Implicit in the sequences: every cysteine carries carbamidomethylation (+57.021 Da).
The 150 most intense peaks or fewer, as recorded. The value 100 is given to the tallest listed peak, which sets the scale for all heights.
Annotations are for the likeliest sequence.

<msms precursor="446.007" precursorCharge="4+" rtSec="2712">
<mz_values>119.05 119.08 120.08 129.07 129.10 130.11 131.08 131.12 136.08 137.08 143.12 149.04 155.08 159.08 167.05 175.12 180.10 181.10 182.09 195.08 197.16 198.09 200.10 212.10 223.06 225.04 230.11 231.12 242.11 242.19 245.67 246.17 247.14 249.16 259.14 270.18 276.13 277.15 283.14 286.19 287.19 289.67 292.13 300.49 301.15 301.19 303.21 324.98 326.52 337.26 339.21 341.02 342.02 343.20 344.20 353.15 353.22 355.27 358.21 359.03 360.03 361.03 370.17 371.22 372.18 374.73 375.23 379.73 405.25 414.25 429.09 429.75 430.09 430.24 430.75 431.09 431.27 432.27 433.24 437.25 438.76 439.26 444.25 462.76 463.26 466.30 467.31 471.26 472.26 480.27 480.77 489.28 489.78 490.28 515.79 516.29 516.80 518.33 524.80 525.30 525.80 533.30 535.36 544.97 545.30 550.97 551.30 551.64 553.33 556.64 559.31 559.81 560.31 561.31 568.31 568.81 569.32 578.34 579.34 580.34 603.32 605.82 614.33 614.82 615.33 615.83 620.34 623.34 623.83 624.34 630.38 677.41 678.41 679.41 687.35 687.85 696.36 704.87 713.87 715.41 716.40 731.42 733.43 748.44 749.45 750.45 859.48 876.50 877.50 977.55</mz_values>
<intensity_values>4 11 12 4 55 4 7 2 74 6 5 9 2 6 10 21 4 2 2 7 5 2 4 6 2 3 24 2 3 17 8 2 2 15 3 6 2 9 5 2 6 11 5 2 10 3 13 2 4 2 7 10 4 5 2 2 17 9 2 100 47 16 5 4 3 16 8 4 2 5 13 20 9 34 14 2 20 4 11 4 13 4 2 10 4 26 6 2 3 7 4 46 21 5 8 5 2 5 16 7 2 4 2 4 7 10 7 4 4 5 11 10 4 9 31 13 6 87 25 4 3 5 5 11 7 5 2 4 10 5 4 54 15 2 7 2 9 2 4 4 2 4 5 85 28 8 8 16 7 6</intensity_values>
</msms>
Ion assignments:
175.12	y1 +R
303.21	y2 +K
431.27	y3 +Q
578.34	y4 +F
289.67	y4++
677.41	y5 +V
339.21	y5++
748.44	y6 +A
374.73	y6++
876.50	y7 +Q
438.76	y7++
977.55	y8 +T
489.28	y8++
326.52	y8+++
524.80	y9++ +A
568.31	y10++ +S
713.87	y12++ +YQ
556.64	y14+++ +KL
242.19	b2 +LK
355.27	b3 +L
518.33	b4 +Y
733.43	b6 +QS
286.19	y2-NH3
414.25	y3-NH3
561.31	y4-NH3
731.42	y6-NH3
859.48	y7-NH3
430.24	y7-NH3++
480.27	y8-H2O++
515.79	y9-H2O++
516.29	y9-NH3++
559.31	y10-H2O++
623.34	y11-H2O++
623.83	y11-NH3++
704.87	y12-H2O++
337.26	b3-H2O
715.41	b6-H2O
716.40	b6-NH3
358.21	b6-H2O++
444.25	b8-H2O++
131.08	internal SA-CO
159.08	internal SA
200.10	internal QA
212.10	internal TQ-H2O
230.11	internal TQ
247.14	internal VF
249.16	internal LY-CO
276.13	internal FQ
277.15	internal LY
283.14	internal ATQ-H2O
292.13	internal YQ
301.15	internal ATQ
372.18	internal ATQA
533.30	internal KLYQ
120.08	imm F
136.08	imm Y
137.08	imm Y M+1
231.12	internal TQ M+1
375.23	y6++ M+1
430.75	y7-NH3++ M+1
432.27	y3 M+1
439.26	y7++ M+1
480.77	y8-H2O++ M+1
489.78	y8++ M+1
490.28	y8++ M+2
525.30	y9++ M+1
525.80	y9++ M+2
559.81	y10-H2O++ M+1
568.81	y10++ M+1
569.32	y10++ M+2
579.34	y4 M+1
580.34	y4 M+2
678.41	y5 M+1
679.41	y5 M+2
749.45	y6 M+1
750.45	y6 M+2
877.50	y7 M+1
Likeliest peptide: LKLYQSATQAVFQKR
Posterior probability: 99%
Intensity explained: 62%
Neutral mass: 1779.999 Da
Residues whose order the peaks leave open: none

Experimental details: The material is from Homo sapiens. The digest was prepared with trypsin. Fragmentation | HCD.